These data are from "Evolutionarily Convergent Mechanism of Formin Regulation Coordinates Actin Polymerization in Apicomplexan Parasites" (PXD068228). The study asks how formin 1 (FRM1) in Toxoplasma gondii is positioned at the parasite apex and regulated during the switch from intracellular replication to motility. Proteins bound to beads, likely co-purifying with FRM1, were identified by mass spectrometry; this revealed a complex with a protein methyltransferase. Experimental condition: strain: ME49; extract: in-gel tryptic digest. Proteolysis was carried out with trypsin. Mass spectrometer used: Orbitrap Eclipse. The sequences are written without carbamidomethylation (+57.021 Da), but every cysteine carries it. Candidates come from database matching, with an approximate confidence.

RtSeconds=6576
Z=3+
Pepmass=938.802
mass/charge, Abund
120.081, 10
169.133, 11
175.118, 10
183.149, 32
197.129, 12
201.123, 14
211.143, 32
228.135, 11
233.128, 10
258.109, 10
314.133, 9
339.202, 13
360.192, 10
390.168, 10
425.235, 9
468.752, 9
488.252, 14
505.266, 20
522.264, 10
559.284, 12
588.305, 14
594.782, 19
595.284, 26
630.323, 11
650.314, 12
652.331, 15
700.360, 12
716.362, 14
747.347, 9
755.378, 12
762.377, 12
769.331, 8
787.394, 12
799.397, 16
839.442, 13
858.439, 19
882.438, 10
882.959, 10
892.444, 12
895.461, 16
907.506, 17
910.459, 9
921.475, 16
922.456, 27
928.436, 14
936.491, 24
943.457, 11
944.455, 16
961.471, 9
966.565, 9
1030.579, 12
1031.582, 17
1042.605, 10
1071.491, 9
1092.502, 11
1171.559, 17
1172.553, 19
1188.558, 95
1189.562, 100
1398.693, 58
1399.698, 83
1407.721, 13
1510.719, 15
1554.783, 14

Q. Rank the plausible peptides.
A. LDPVYQAATETVQPLPYEFFTEQK
ID confidence: confident, 99%
Alternatives: none close

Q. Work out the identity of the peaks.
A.
120.081	Imm-F
169.133	internal PV-CO
183.149	internal PL-CO
197.129	internal PV
201.123	a2
211.143	internal PL
228.135	internal VQ
258.109	internal EQ
339.202	internal QPL
360.192	internal PVY
390.168	internal PYE
425.235	b4
488.252	internal PVYQ
505.266	y4
559.284	internal PVYQA
588.305	b5
594.782	y9²⁺
595.284	y9²⁺ M+1
630.323	internal PVYQAA
652.331	y5
716.362	b6
755.378	y12-NH3²⁺
787.394	b7
799.397	y6
858.439	b8
928.436	y7
1071.491	b10-NH3
1171.559	b11-H2O
1172.553	b11-NH3
1188.558	y9
1189.562	b11
1398.693	y11
1399.698	b13-NH3

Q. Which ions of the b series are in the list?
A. b4, b5, b6, b7, b8 and b11.

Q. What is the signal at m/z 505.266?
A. At m/z 505.266 the ion is y4, which denotes the last 4 residues (TEQK), charge 1+.

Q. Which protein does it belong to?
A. Protein kinase domain-containing protein (TGME49_321650, S8F8L2), residues 841 to 864.